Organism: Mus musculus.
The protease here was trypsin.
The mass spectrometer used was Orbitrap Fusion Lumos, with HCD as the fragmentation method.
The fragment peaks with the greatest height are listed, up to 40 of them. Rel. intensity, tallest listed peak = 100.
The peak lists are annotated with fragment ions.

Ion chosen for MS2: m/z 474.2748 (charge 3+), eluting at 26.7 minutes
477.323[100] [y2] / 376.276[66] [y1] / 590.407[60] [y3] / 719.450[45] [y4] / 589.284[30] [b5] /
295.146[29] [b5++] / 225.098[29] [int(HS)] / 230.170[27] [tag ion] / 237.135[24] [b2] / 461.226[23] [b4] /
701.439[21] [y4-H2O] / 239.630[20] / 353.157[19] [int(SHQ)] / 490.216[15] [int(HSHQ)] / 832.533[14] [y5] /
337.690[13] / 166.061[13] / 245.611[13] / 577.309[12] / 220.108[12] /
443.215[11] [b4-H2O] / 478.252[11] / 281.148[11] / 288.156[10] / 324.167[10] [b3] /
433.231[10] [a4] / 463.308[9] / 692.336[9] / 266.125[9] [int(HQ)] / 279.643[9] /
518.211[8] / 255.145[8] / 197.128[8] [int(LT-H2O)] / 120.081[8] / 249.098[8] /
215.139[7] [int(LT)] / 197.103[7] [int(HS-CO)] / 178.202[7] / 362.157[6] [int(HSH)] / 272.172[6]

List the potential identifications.
VHSHQIELTK[TMT6plex] (confidence 99%)